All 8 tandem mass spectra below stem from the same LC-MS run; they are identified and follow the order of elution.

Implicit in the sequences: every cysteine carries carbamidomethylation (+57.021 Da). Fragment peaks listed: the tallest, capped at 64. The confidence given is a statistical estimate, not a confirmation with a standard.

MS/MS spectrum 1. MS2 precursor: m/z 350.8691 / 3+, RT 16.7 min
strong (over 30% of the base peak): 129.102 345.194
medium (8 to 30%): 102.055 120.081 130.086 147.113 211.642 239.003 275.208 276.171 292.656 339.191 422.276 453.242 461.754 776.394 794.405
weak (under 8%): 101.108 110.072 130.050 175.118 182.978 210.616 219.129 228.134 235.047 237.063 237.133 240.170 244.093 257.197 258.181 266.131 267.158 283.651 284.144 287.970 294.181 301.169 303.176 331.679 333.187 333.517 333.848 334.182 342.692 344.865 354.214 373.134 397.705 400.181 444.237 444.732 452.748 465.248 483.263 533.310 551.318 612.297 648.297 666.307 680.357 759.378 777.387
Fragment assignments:
- y1 +K, 147.113
- y2 +K, 275.208
- y3 +F, 422.276
- y3++, 211.642
- y4 +E, 551.318
- y5 +E, 680.357
- y6 +N, 794.405
- y6++, 397.705
- y7++ +K, 461.754
- b2 +KK, 257.197
- b2++, 129.102
- b6, 776.394
- b7++ +K, 452.748
- y1-NH3, 130.086
- y2-NH3, 258.181
- y4-H2O, 533.310
- y4-H2O++, 267.158
- y5-H2O++, 331.679
- y7-NH3++, 453.242
- b2-NH3, 240.170
- b3-NH3, 354.214
- b5-NH3, 612.297
- b7-NH3++, 444.237
- a1, 101.108
- prec-H2O+++, 344.865
- prec-NH3+++, 345.194
- int NE, 244.093
- int FK, 276.171
- int NEE, 373.134
- Imm-E, 102.055
- Imm-F, 120.081
First choice: KKNEEFKK, 99%

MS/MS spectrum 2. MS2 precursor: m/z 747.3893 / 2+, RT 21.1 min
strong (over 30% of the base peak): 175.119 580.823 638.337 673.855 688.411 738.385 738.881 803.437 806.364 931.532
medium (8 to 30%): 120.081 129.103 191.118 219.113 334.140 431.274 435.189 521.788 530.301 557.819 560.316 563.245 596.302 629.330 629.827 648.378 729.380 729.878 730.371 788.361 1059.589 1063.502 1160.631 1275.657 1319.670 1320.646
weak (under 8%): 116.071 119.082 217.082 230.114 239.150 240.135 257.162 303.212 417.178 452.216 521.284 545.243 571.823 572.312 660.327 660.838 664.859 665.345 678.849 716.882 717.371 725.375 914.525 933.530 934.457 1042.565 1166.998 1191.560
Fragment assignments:
- y1 +R, 175.119
- y2 +K, 303.212
- y3 +Q, 431.274
- y4 +E, 560.316
- y5 +K, 688.411
- y6 +D, 803.437
- y7 +K, 931.532
- y8 +Q, 1059.589
- y8++, 530.301
- y9 +T, 1160.631
- y9++, 580.823
- y10 +D, 1275.657
- y10++, 638.337
- y11++ +A, 673.855
- b2 +FA, 219.113
- b3 +D, 334.140
- b4 +T, 435.189
- b5 +Q, 563.245
- b7 +KD, 806.364
- b8 +K, 934.457
- b9 +E, 1063.502
- b10 +Q, 1191.560
- b11 +K, 1319.670
- b11++, 660.327
- y8-NH3, 1042.565
- y8-H2O++, 521.284
- y8-NH3++, 521.788
- y9-H2O++, 571.823
- y9-NH3++, 572.312
- y10-H2O++, 629.330
- y10-NH3++, 629.827
- y11-H2O++, 664.859
- y11-NH3++, 665.345
- b4-H2O, 417.178
- b5-H2O, 545.243
- b7-H2O, 788.361
- a2, 191.118
- prec-H2O++, 738.385
- prec-NH3++, 738.881
- int DT, 217.082
- int TQ, 230.114
- int QK, 257.162
- Imm-F, 120.081
First choice: FADTQKDKEQKR, 99%

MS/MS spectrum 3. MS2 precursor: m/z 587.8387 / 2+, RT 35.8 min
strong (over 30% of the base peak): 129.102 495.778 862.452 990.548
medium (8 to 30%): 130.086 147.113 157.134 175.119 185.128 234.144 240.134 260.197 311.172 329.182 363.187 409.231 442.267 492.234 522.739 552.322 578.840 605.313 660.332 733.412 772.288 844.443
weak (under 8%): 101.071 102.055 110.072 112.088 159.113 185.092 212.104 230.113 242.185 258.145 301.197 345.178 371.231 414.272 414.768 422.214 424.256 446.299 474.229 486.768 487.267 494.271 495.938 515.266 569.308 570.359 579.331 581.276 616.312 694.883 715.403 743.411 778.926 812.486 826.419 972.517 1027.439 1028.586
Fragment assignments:
- y1 +K, 147.113
- y3 +SE, 363.187
- y4 +E, 492.234
- y5 +I, 605.313
- y6 +K, 733.412
- y7 +E, 862.452
- y8 +K, 990.548
- y8++, 495.778
- y9++ +L, 552.322
- b2 +AL, 185.128
- b4 +KE, 442.267
- b5 +K, 570.359
- b7 +IE, 812.486
- y1-H2O, 129.102
- y1-NH3, 130.086
- y2-H2O, 258.145
- y3-H2O, 345.178
- y6-H2O, 715.403
- y7-H2O, 844.443
- y8-H2O++, 486.768
- y8-NH3++, 487.267
- b4-H2O, 424.256
- a2, 157.134
- a4, 414.272
- prec-H2O++, 578.840
- prec-NH3++, 579.331
- int LK, 242.185
- int LKE, 371.231
- Imm-E, 102.055
First choice: ALKEKIESEK, 99%

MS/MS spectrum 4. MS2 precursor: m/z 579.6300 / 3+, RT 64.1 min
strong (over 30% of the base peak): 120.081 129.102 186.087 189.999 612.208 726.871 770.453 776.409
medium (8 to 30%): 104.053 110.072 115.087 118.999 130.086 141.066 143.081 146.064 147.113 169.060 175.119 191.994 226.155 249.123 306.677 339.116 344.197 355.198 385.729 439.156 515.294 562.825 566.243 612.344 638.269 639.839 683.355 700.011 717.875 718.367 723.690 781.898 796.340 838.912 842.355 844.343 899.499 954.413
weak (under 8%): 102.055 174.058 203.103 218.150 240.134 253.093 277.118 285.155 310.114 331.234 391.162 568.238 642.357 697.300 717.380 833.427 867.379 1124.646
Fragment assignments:
- y1 +R, 175.119
- y5, 515.294
- y6 +P, 612.344
- y6++, 306.677
- y11++, 639.839
- y12++ +S, 683.355
- y13++ +S, 726.871
- y14++ +V, 776.409
- y15++ +N, 833.427
- b2 +AN, 186.087
- b3 +V, 285.155
- b2-NH3, 169.060
- Imm-E, 102.055
- Imm-H, 110.072
- Imm-F, 120.081
First choice: ANVSSPHREFPPATAR, 90%

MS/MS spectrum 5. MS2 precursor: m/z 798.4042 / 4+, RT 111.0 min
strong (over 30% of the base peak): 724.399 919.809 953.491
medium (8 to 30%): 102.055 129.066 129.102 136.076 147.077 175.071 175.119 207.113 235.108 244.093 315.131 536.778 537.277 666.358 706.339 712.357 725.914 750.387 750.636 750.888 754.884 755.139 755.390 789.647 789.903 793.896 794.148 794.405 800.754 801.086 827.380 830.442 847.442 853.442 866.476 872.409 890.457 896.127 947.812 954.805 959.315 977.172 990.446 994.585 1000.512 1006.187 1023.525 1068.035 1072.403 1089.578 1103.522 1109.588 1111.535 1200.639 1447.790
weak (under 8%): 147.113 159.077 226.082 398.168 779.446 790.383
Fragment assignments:
- y1 +R, 175.119
- y5, 666.358
- y6 +I, 779.446
- y7 +S, 866.476
- y8 +K, 994.585
- y9 +D, 1109.588
- y12 +PLQ, 1447.790
- y12++, 724.399
- y14++ +PD, 830.442
- y17++ +KEE, 1023.525
- y20++ +PEK, 1200.639
- y20+++, 800.754
- y22+++ +GT, 853.442
- y23+++ +Q, 896.127
- y24+++ +A, 919.809
- y25+++ +T, 953.491
- y26+++ +A, 977.172
- y27+++ +S, 1006.187
- y27++++, 754.884
- b2 +SS, 175.071
- b17++, 872.409
- b3-H2O, 244.093
- b4-H2O, 315.131
- a2, 147.077
- prec-H2O++++, 793.896
- prec-NH3++++, 794.148
- int SA, 159.077
- Imm-E, 102.055
- Imm-Y, 136.076
- y27++++ 13C, 755.139
- y27++++ 13C2, 755.390
- prec-NH3++++ 13C, 794.405
- y20+++ 13C, 801.086
First choice: SSSATAQGTPEKKEEPDPLQDKSISLYQR, 99%

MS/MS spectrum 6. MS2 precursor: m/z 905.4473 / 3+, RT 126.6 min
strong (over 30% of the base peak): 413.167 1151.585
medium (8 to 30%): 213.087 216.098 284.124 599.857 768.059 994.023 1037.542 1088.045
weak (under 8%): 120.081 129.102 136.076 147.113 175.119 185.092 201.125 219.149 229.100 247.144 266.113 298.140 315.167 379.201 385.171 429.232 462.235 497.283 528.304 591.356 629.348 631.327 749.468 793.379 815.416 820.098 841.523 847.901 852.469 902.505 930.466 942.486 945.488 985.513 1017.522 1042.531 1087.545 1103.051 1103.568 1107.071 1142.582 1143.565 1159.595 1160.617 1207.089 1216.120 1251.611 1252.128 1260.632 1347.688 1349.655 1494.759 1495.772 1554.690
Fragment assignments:
- y1 +K, 147.113
- y6, 749.468
- y16++, 852.469
- y18++ +GE, 945.488
- y19++ +P, 994.023
- y20++ +S, 1037.542
- y21++ +M, 1103.051
- y22++ +P, 1151.585
- y23++ +Q[+0.9840], 1216.120
- y24++ +A, 1251.611
- b2 +DP, 213.087
- b3 +A, 284.124
- b4 +Q[+0.9840], 413.167
- y1-H2O, 129.102
- y19-NH3++, 985.513
- y22-H2O++, 1142.582
- y23-H2O++, 1207.089
- b3-H2O, 266.113
- a2, 185.092
- a4, 385.171
- int QS, 216.098
- int PM, 229.100
- int PAQ[+0.9840], 298.140
- Imm-Y, 136.076
First choice: DPAQ[+0.9840]PMSPGEATQSGARPADRYGLLK, 90%

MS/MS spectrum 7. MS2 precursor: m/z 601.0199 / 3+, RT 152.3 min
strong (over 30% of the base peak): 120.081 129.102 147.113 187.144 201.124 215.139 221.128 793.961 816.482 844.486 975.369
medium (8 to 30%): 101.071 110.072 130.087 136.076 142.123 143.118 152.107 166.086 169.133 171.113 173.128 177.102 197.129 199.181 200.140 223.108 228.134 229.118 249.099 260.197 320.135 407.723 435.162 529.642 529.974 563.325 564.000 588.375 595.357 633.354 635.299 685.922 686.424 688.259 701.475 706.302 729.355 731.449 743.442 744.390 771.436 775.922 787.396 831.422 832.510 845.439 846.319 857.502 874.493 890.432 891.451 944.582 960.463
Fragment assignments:
- y1 +K, 147.113
- y2 +L, 260.197
- y3++ +I, 187.144
- y5 +SQ, 588.375
- y7 +DL, 816.482
- y8 +K, 944.582
- y12++, 685.922
- y13++ +D, 743.442
- y14++ +T, 793.961
- y14+++, 529.642
- y15++ +T, 844.486
- y15+++, 563.325
- b2 +LT, 215.139
- b7, 744.390
- b14++, 771.436
- y1-H2O, 129.102
- y1-NH3, 130.087
- b2-H2O, 197.129
- Imm-Q, 101.071
- y14+++ 13C, 529.974
- y12++ 13C, 686.424
First choice: LTTDKANIKDLSQILK, 99%

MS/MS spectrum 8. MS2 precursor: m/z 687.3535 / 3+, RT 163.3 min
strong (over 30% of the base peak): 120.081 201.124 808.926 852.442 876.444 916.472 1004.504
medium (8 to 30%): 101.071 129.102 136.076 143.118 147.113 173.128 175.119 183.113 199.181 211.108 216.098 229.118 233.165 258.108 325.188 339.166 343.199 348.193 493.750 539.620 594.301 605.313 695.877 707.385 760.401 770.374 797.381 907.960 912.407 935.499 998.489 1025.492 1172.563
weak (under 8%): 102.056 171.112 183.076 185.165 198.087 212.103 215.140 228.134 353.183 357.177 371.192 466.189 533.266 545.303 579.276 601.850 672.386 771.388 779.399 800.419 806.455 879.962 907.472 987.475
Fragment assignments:
- y1 +R, 175.119
- y10++, 545.303
- y11++ +I, 601.850
- y13++ +GM, 695.877
- y14++ +E, 760.401
- y15++ +P, 808.926
- y16++ +S, 852.442
- y17++ +Q, 916.472
- b2 +EV, 229.118
- b3 +Q, 357.177
- y15-NH3++, 800.419
- y17-H2O++, 907.472
- y17-NH3++, 907.960
- b2-H2O, 211.108
- b3-H2O, 339.166
- a1, 102.056
- a2, 201.124
- int AASL, 343.199
- Imm-Q, 101.071
First choice: EVQSPEGMISLRDTAASLR, 90%

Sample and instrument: The sample was sourced from Homo sapiens. Sample conditions: strain: HCC1937; material: cells; extract: HLA class I bound peptides (immunoprecipitation); method: Q Exactive. The fragmentation method was HCD.